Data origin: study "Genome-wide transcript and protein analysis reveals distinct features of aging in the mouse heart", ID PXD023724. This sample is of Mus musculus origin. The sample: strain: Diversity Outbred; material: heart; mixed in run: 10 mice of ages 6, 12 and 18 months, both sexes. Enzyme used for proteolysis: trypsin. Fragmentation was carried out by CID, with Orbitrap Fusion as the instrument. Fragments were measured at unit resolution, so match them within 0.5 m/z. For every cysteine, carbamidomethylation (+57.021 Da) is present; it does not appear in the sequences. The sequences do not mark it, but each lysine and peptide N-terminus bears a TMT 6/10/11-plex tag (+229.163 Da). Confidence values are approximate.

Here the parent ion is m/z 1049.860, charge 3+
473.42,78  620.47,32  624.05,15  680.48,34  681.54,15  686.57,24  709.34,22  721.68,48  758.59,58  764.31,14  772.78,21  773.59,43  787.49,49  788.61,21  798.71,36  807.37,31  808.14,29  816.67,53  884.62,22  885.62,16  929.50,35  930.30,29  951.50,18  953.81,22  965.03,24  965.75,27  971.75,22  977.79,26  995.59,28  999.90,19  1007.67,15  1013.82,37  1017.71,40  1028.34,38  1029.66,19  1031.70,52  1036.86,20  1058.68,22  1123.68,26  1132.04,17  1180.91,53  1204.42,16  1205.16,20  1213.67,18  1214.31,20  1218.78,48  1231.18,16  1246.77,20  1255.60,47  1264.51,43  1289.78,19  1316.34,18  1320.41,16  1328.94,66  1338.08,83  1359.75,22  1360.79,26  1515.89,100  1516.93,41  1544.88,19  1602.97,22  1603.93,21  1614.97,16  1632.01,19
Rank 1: ATFHTPFSQLGQSPEACSSYTFPK picked at isotope +1 - 0.90
Calculated mass: 3145.5585 Da | Share of listed intensity explained: 63% | Protein match: Enoyl-CoA delta isomerase 2 (Eci2, Q9WUR2) | Organism: Mus musculus | Stretches of unproven order: A1-H4, P6-F7, S8-Q9, P14-E15, C17-S18, S19-Y20, P23-K24
Ions assigned:
473.42: y2
620.47: y3
624.05: b9(2+)
680.48: b10(2+)
686.57: b4
709.34: b11(2+)
721.68: y4
758.59: y11(2+)
764.31: b12-18(2+)
787.49: b5
788.61: b5 iso1
816.67: b13(2+)
884.62: y5 or b6
929.50: b15(2+)
965.03: b16(2+)
971.75: y6
1031.70: b7
1058.68: y7 or y17(2+)
1132.04: y18(2+) or b19(2+)
1180.91: y19(2+)
1213.67: b20(2+)
1218.78: y8
1231.18: y20(2+)
1246.77: b9
1264.51: b21(2+)
1289.78: y9
1328.94: b22-18(2+)
1338.08: b22(2+)
1359.75: b10
1515.89: y11
1516.93: y11 iso1
1544.88: b12
1602.97: y12
1603.93: y12 iso1
1632.01: b13